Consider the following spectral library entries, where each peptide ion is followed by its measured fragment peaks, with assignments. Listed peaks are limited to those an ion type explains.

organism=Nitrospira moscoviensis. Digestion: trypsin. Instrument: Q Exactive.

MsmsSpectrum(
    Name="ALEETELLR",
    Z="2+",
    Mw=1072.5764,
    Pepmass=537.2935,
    moz=[84.045, 86.097, 102.055, 157.133, 158.092, 175.118, 185.128, 213.086, 215.138, 231.096, 241.079, 243.133, 259.091, 271.175, 288.202, 314.169, 342.127, 360.138, 372.173, 384.259, 401.285, 512.315, 530.327, 631.374, 742.409, 760.416, 871.446, 889.458],
    RelativeIntensity=[6.1, 67.2, 9.0, 100.0, 2.0, 23.9, 37.1, 3.1, 8.0, 6.1, 3.9, 6.7, 3.1, 2.6, 6.5, 3.1, 5.6, 2.0, 1.6, 2.3, 14.5, 1.9, 9.6, 21.3, 4.7, 25.9, 7.7, 40.1],
    assignment=["Imm-E-H2O", "Imm-L/I", "Imm-E", "a2", "y1-NH3", "y1", "b2", "internal ET-H2O", "internal LE-CO", "internal ET", "internal EE-H2O", "internal LE", "internal EE", "y2-NH3", "y2", "b3", "internal EET-H2O", "internal EET", "internal LEE", "y3-NH3", "y3", "y4-H2O", "y4", "y5", "y6-H2O", "y6", "y7-H2O", "y7"]
)
Match confidence: secure

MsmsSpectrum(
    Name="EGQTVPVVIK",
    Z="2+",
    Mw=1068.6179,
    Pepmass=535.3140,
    moz=[84.045, 84.081, 86.097, 101.071, 102.055, 129.102, 130.086, 147.112, 169.060, 260.196, 278.194, 296.195, 297.118, 359.263, 398.165, 409.278, 555.384, 654.453, 755.499],
    RelativeIntensity=[58.2, 65.1, 84.2, 63.2, 52.6, 82.8, 51.5, 81.8, 31.2, 26.3, 9.6, 75.4, 37.2, 25.7, 21.4, 17.1, 100.0, 12.2, 23.6],
    assignment=["Imm-E-H2O", "Imm-K-NH3", "Imm-L/I", "Imm-Q", "a1", "y1-H2O", "y1-NH3", "y1", "b2-H2O", "y2", "y5++", "internal VPV", "b3-H2O", "y3", "b4-H2O", "internal PVVI", "y5", "y6", "y7"]
)
Match confidence: secure

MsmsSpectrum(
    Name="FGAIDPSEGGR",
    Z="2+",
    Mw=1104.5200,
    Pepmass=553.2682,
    moz=[84.045, 86.097, 88.040, 101.072, 102.056, 112.088, 120.081, 129.067, 157.134, 158.093, 175.119, 177.103, 185.093, 185.129, 201.124, 205.098, 213.088, 229.119, 276.135, 289.162, 300.157, 505.239, 585.262, 602.291, 717.314, 830.397],
    RelativeIntensity=[8.3, 100.0, 3.7, 9.0, 6.2, 8.1, 61.0, 7.3, 17.5, 3.9, 19.9, 7.5, 5.2, 7.2, 5.7, 50.9, 5.8, 3.5, 37.1, 11.7, 5.2, 5.4, 5.1, 79.0, 16.0, 4.1],
    assignment=["Imm-E-H2O", "Imm-L/I", "Imm-D", "internal GA-CO", "Imm-E", "Imm-R-NH3", "Imm-F", "internal GA", "internal AI-CO", "y1-NH3", "y1", "a2", "internal PS", "internal AI", "internal ID-CO", "b2", "internal DP", "internal ID", "b3", "y3", "internal AID", "y5", "y6-NH3", "y6", "y7", "y8"]
)
Match confidence: secure

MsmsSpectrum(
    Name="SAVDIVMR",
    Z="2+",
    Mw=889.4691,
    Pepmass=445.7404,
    moz=[72.081, 86.097, 104.053, 112.087, 131.081, 157.108, 158.092, 159.076, 175.118, 258.143, 289.131, 306.158, 388.200, 405.226, 518.310, 633.336, 732.404],
    RelativeIntensity=[100.0, 85.5, 17.0, 6.4, 71.5, 5.2, 5.1, 49.9, 38.1, 4.3, 7.2, 6.5, 5.0, 17.3, 30.1, 47.2, 15.9],
    assignment=["Imm-V", "Imm-L/I", "Imm-M", "Imm-R-NH3", "a2", "y1-H2O", "y1-NH3", "b2", "y1", "b3", "y2-NH3", "y2", "y3-NH3", "y3", "y4", "y5", "y6"]
)
Match confidence: secure